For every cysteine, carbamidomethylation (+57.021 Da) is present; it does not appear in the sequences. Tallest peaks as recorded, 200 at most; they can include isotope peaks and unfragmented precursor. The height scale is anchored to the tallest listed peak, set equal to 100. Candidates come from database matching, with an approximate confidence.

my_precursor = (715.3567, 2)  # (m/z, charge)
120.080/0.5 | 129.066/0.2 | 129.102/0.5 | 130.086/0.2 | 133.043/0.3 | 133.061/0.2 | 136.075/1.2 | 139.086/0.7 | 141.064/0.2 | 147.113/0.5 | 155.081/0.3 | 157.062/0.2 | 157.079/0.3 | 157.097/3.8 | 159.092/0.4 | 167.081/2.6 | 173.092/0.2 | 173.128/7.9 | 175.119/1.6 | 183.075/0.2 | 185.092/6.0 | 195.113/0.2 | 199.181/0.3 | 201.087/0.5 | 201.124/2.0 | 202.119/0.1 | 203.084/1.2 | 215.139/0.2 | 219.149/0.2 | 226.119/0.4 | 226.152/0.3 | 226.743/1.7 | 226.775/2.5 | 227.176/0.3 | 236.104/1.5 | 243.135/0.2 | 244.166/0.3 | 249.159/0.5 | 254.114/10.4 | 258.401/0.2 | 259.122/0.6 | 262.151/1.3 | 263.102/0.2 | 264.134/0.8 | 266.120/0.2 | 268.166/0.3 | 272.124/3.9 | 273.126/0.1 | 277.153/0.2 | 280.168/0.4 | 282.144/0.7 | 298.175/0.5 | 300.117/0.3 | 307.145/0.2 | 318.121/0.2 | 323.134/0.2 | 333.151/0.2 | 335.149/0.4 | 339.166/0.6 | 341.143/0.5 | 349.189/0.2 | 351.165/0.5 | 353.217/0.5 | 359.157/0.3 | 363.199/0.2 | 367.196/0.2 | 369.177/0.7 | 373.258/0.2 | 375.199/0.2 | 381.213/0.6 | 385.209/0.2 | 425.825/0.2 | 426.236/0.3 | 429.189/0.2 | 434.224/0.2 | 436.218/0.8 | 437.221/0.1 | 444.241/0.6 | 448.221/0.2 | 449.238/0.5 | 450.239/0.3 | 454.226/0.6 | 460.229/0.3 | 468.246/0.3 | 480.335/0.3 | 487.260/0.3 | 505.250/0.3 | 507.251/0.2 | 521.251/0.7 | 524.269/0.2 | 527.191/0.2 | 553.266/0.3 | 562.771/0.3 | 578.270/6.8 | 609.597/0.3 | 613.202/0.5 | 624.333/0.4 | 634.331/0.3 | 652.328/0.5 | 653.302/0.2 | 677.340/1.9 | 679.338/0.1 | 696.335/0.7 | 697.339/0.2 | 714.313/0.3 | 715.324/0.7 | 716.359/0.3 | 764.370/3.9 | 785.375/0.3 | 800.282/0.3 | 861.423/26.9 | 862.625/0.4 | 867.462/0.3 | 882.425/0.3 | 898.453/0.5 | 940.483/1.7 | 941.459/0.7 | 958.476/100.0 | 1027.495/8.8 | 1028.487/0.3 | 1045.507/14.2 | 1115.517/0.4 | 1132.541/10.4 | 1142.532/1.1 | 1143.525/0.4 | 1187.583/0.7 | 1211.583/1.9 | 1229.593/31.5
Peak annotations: {"175.119": "y1", "335.149": "y2", "521.251": "y4", "578.270": "y5", "677.340": "y6", "764.370": "y7", "861.423": "y8", "958.476": "y9", "1045.507": "y10", "1132.541": "y11", "1229.593": "y12", "201.124": "b2", "298.175": "b3", "385.209": "b4", "318.121": "y2-NH3", "1027.495": "y10-H2O", "1115.517": "y11-NH3", "1211.583": "y12-H2O", "280.168": "b3-H2O", "367.196": "b4-H2O", "454.226": "b5-H2O", "173.128": "a2", "129.102": "int. VG-CO", "157.097": "int. VG", "167.081": "int. PS-H2O", "185.092": "int. PS", "195.113": "int. PP", "254.114": "int. PSS-H2O", "264.134": "int. SPP-H2O", "272.124": "int. PSS", "282.144": "int. SPP", "369.177": "int. PSSP", "381.213": "int. PPSV", "133.043": "imm. C(cam)", "273.126": "int. PSS M+1"}
Putative peptide: SLPSSPPSVGSVCR [0.99]
PTMs: only the fixed ones
Chemical formula: C59H100N18O21S
Share of listed intensity explained: 86%
Cleavages seen: 11 of 13
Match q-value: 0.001
Stretches of unproven order: S1-L2, S11-V12

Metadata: Experimental condition: material: venom (pooled per species); extract: in-solution tryptic digest (FASP); setting: wild-caught, Amazon rainforest. The protease used was trypsin. Source instrument: Orbitrap Exploris 480.